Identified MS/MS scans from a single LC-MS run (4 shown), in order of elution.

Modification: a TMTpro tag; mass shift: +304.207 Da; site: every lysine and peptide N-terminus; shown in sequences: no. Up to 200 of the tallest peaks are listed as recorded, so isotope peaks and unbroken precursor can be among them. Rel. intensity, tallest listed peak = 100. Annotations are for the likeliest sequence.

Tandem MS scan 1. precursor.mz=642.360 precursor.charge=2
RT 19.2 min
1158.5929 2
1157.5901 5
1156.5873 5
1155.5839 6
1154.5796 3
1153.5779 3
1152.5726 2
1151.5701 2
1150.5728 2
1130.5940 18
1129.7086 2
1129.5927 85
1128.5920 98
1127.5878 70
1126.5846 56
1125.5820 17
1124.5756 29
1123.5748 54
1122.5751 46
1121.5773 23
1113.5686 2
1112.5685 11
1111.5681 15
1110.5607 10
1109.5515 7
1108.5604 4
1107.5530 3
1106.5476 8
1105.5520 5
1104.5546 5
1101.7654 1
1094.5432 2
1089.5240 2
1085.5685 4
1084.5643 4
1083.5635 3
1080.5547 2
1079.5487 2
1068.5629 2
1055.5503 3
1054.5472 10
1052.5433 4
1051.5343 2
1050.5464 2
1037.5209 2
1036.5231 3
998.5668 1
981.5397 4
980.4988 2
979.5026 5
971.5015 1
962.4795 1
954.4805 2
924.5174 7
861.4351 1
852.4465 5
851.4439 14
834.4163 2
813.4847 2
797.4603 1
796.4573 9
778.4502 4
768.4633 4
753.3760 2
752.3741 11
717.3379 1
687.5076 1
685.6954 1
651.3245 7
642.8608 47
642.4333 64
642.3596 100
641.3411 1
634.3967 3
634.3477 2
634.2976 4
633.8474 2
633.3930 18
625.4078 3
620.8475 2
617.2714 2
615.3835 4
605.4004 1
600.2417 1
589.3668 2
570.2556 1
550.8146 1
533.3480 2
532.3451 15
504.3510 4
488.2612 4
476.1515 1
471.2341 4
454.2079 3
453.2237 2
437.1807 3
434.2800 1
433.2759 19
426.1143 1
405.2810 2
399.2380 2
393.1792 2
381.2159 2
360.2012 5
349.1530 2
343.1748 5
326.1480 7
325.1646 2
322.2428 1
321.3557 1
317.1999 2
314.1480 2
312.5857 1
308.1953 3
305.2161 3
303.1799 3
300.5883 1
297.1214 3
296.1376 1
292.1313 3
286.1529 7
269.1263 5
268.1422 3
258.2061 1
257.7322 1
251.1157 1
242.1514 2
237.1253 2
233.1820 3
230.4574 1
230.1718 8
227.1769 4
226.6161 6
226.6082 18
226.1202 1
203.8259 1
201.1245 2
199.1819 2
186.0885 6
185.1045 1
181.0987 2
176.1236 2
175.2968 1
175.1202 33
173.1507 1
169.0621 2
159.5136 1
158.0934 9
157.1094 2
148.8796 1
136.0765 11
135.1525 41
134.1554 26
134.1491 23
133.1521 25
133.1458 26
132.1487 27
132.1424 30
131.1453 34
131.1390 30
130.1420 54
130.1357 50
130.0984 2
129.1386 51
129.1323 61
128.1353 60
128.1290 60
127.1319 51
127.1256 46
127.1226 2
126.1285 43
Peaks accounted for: 175.12 [y1]; 303.18 [y2]; 360.20 [y3]; 488.26 [y4]; 651.32 [y5]; 752.37 [y6]; 851.44 [y7]; 433.28 [b1]; 532.35 [b2]; 633.39 [b3]; 796.46 [b4]; 924.52 [b5]; 981.54 [b6]; 157.11 [y1-H2O]; 158.09 [y1-NH3]; 286.15 [y2-NH3]; 343.17 [y3-NH3]; 471.23 [y4-NH3]; 634.30 [y5-NH3]; 834.42 [y7-NH3]; 615.38 [b3-H2O]; 778.45 [b4-H2O]; 405.28 [a1]; 504.35 [a2]; 605.40 [a3]; 768.46 [a4]; 633.85 [parent-NH3²⁺]; 642.36 [parent²⁺]; 314.15 [QGQ internal]; 349.15 [YQG internal]; 393.18 [TYQ internal]; 136.08 [immonium Y]; 305.22 [intact tag]; 126.13 [reporter]; 127.12 [reporter]; 127.13 [reporter]; 127.13 [reporter]; 128.13 [reporter]; 128.14 [reporter]; 129.13 [reporter]; 129.14 [reporter]; 130.14 [reporter]; 130.14 [reporter]; 131.14 [reporter]; 131.15 [reporter]; 132.14 [reporter]; 132.15 [reporter]; 133.15 [reporter]; 133.15 [reporter]; 134.15 [reporter]; 134.16 [reporter]; 135.15 [reporter]; 176.12 [y1 M+1]; 434.28 [b1 M+1]; 533.35 [b2 M+1]; 634.35 [parent-NH3²⁺ M+1]; 642.86 [parent²⁺ M+1]; 753.38 [y6 M+1]; 797.46 [b4 M+1]; 852.45 [y7 M+1]
Assignment: QVTYQGQR
ID confidence: very strong, 99%
PTMs: only the fixed ones; Share of listed intensity explained: 57%

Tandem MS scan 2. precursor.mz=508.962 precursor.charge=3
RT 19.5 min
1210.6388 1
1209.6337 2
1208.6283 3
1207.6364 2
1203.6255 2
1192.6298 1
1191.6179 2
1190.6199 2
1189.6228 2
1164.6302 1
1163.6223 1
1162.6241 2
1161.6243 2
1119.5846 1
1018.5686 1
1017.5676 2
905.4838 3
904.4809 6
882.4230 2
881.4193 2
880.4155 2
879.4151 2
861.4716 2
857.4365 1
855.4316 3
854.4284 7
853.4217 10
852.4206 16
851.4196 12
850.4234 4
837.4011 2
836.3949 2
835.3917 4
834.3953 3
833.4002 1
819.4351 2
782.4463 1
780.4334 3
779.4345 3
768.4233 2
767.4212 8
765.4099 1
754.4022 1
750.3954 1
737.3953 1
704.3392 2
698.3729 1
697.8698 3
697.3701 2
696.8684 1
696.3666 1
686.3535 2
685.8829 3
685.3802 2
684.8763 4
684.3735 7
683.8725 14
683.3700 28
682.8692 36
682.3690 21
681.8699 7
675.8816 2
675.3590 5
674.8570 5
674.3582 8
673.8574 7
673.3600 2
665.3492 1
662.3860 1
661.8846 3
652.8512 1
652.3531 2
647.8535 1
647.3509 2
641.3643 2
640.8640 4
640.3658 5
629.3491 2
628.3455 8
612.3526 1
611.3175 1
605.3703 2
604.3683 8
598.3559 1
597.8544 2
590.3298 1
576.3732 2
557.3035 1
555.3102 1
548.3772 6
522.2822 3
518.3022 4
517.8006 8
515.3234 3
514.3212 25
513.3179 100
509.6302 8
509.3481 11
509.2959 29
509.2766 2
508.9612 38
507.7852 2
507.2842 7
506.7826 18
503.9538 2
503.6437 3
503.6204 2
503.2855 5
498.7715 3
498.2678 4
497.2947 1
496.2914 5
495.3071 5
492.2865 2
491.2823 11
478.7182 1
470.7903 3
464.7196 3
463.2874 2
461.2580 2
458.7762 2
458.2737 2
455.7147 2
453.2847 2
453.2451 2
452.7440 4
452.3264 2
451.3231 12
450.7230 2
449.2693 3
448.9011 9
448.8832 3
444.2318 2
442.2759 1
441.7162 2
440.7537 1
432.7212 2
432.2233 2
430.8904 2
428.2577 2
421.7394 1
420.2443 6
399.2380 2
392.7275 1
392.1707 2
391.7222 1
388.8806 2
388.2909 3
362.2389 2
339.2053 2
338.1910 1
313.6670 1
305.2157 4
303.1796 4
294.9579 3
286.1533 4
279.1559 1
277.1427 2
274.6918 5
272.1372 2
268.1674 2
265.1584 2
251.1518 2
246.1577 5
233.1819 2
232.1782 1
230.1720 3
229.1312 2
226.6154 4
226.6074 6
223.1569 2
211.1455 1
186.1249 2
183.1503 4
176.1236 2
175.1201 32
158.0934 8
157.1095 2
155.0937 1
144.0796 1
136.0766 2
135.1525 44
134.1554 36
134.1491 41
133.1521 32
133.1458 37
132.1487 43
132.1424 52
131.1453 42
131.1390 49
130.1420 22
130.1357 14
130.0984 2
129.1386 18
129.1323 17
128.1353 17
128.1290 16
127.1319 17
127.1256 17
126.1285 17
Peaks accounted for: 175.12 [y1]; 246.16 [y2]; 303.18 [y3]; 513.32 [y5]; 628.35 [y6]; 461.26 [y8²⁺]; 517.80 [y9²⁺]; 362.24 [b1]; 491.28 [b2]; 604.37 [b3]; 449.27 [b5²⁺]; 506.78 [b6²⁺]; 555.31 [b7²⁺]; 640.37 [b9²⁺]; 675.88 [b10²⁺]; 157.11 [y1-H2O]; 158.09 [y1-NH3]; 229.13 [y2-NH3]; 286.15 [y3-NH3]; 399.24 [y4-NH3]; 496.29 [y5-NH3]; 611.32 [y6-NH3]; 767.42 [y7-NH3]; 904.48 [y8-NH3]; 452.74 [y8-NH3²⁺]; 1017.57 [y9-NH3]; 440.75 [b5-NH3²⁺]; 498.27 [b6-NH3²⁺]; 463.29 [a2]; 576.37 [a3]; 503.29 [parent-NH3³⁺]; 508.96 [parent³⁺]; 183.15 [PL-CO internal]; 211.15 [PL internal]; 223.16 [LH-CO internal]; 251.15 [LH internal]; 268.17 [PLG internal]; 272.14 [RD internal]; 339.21 [PLGA internal]; 522.28 [LHRD internal]; 305.22 [intact tag]; 126.13 [reporter]; 127.13 [reporter]; 127.13 [reporter]; 128.13 [reporter]; 128.14 [reporter]; 129.13 [reporter]; 129.14 [reporter]; 130.14 [reporter]; 130.14 [reporter]; 131.14 [reporter]; 131.15 [reporter]; 132.14 [reporter]; 132.15 [reporter]; 133.15 [reporter]; 133.15 [reporter]; 134.15 [reporter]; 134.16 [reporter]; 135.15 [reporter]; 176.12 [y1 M+1]; 453.25 [y8-NH3²⁺ M+1]; 492.29 [b2 M+1]; 497.29 [y5-NH3 M+1]; 498.77 [b6-NH3²⁺ M+1]; 503.62 [parent-NH3³⁺ M+1]; 503.95 [parent-NH3³⁺ M+2]; 507.28 [b6²⁺ M+1]; 507.79 [b6²⁺ M+2]; 509.30 [parent³⁺ M+1]; 509.63 [parent³⁺ M+2]; 514.32 [y5 M+1]; 515.32 [y5 M+2]; 518.30 [y9²⁺ M+1]; 605.37 [b3 M+1]; 629.35 [y6 M+1]; 640.86 [b9²⁺ M+1]; 641.36 [b9²⁺ M+2]; 768.42 [y7-NH3 M+1]; 905.48 [y8-NH3 M+1]; 1018.57 [y9-NH3 M+1]
Assignment: GELHRDPLGAR
ID confidence: very strong, 99%
PTMs: only the fixed ones; Share of listed intensity explained: 69%

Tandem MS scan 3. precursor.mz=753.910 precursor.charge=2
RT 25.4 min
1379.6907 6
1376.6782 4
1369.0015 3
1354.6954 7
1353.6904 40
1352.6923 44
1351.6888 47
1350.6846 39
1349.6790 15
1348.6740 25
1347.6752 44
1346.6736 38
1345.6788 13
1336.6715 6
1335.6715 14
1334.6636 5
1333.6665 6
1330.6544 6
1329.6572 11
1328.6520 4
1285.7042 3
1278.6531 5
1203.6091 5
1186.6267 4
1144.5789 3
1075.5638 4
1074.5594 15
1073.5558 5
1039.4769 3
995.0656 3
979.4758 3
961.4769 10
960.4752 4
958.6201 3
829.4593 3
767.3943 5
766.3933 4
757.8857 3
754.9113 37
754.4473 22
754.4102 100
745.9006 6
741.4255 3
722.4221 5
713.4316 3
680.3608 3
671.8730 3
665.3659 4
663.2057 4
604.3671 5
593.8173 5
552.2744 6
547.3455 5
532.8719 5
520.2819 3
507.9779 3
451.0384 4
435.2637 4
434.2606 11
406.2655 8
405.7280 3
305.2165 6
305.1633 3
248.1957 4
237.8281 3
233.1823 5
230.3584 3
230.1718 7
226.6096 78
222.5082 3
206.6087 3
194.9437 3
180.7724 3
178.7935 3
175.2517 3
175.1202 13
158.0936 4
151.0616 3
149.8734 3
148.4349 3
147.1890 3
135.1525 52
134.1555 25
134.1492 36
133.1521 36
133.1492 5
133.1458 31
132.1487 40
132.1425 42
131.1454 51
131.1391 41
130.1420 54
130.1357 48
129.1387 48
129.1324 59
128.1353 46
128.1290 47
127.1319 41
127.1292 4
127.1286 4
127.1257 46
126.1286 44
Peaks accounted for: 175.12 [y1]; 766.39 [y6]; 960.48 [y8]; 1073.56 [y9]; 434.26 [b1]; 547.35 [b2]; 604.37 [b3]; 741.43 [b4]; 158.09 [y1-NH3]; 305.16 [y2-NH3]; 405.73 [b5-H2O²⁺]; 520.28 [b7-H2O²⁺]; 406.27 [a1]; 713.43 [a4]; 305.22 [intact tag]; 126.13 [reporter]; 127.13 [reporter]; 127.13 [reporter]; 127.13 [reporter]; 127.13 [reporter]; 128.13 [reporter]; 128.14 [reporter]; 129.13 [reporter]; 129.14 [reporter]; 130.14 [reporter]; 130.14 [reporter]; 131.14 [reporter]; 131.15 [reporter]; 132.14 [reporter]; 132.15 [reporter]; 133.15 [reporter]; 133.15 [reporter]; 133.15 [reporter]; 134.15 [reporter]; 134.16 [reporter]; 135.15 [reporter]; 435.26 [b1 M+1]
Assignment: ELGHSTQQFR
ID confidence: strong, 90%
PTMs: only the fixed ones; Share of listed intensity explained: 53%

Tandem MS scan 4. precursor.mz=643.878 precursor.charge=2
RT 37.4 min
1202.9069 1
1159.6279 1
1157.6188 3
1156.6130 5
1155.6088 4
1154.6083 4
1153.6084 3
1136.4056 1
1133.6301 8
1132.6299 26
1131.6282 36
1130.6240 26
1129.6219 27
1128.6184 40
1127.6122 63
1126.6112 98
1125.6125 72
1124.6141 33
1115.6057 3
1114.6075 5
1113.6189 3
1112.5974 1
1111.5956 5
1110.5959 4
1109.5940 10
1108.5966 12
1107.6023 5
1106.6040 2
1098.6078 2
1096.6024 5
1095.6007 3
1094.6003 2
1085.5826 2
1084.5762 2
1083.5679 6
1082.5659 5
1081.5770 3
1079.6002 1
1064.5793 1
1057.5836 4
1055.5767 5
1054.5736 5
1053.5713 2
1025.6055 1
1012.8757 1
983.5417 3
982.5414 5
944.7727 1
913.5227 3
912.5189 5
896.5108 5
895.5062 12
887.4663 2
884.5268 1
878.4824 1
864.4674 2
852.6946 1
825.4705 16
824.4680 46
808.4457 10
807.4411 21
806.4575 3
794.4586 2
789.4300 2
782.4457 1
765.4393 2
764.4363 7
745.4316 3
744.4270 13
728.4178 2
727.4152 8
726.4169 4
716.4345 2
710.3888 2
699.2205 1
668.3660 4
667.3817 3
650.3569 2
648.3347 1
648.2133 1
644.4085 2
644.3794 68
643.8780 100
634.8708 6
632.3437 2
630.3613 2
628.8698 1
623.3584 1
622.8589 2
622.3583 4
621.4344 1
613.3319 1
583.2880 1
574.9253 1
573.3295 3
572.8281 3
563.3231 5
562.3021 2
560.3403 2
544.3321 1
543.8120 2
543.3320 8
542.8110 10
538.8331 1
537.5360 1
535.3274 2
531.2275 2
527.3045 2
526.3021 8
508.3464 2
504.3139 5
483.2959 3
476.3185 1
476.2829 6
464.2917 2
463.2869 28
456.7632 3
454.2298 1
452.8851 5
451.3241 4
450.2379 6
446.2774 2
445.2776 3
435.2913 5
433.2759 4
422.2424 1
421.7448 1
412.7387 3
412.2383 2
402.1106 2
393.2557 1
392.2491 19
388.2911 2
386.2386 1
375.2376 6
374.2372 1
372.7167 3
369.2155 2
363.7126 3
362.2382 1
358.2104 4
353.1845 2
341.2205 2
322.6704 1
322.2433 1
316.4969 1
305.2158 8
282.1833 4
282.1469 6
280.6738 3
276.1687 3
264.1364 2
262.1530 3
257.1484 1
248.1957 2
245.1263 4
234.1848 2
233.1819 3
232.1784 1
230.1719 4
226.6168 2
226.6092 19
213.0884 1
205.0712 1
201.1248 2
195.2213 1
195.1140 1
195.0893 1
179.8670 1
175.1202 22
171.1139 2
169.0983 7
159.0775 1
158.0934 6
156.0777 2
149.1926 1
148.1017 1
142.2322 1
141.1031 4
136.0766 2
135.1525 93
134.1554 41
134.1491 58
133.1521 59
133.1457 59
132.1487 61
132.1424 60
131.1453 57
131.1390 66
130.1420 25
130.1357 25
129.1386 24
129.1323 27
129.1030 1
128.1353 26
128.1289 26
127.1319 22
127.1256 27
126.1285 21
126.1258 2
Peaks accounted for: 175.12 [y1]; 262.15 [y2]; 375.24 [y3]; 543.33 [y5]; 630.36 [y6]; 727.42 [y7]; 824.47 [y8]; 412.74 [y8²⁺]; 895.51 [y9]; 392.25 [b1]; 463.29 [b2]; 560.34 [b3]; 744.43 [b5]; 912.52 [b7]; 1025.61 [b8]; 158.09 [y1-NH3]; 245.13 [y2-NH3]; 358.21 [y3-NH3]; 526.30 [y5-NH3]; 613.33 [y6-NH3]; 710.39 [y7-NH3]; 806.46 [y8-H2O]; 807.44 [y8-NH3]; 878.48 [y9-NH3]; 445.28 [b2-H2O]; 726.42 [b5-H2O]; 435.29 [a2]; 716.43 [a5]; 884.53 [a7]; 634.87 [parent-H2O²⁺]; 643.88 [parent²⁺]; 264.14 [PPS-H2O internal]; 282.15 [PPS internal]; 282.18 [PAL internal]; 353.18 [APPS internal]; 369.22 [SPAL internal]; 450.24 [PPSPA internal]; 563.32 [PPSPAL internal]; 305.22 [intact tag]; 126.13 [reporter]; 126.13 [reporter]; 127.13 [reporter]; 127.13 [reporter]; 128.13 [reporter]; 128.14 [reporter]; 129.13 [reporter]; 129.14 [reporter]; 130.14 [reporter]; 130.14 [reporter]; 131.14 [reporter]; 131.15 [reporter]; 132.14 [reporter]; 132.15 [reporter]; 133.15 [reporter]; 133.15 [reporter]; 134.15 [reporter]; 134.16 [reporter]; 135.15 [reporter]; 393.26 [b1 M+1]; 446.28 [b2-H2O M+1]; 464.29 [b2 M+1]; 527.30 [y5-NH3 M+1]; 544.33 [y5 M+1]; 644.38 [parent²⁺ M+1]; 728.42 [y7 M+1]; 745.43 [b5 M+1]; 808.45 [y8-NH3 M+1]; 825.47 [y8 M+1]; 896.51 [y9 M+1]; 913.52 [b7 M+1]
Assignment: SAPPSPALSR
ID confidence: very strong, 99%
PTMs: only the fixed ones; Share of listed intensity explained: 63%

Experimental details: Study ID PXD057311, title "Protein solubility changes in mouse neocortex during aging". Sample: Mus musculus. Recorded for this sample: run type: fraction series; material: neocortex; fraction: basic pH fraction 54. Proteins were subjected to digestion with trypsin. Data were collected with HCD fragmentation on Orbitrap Exploris 480.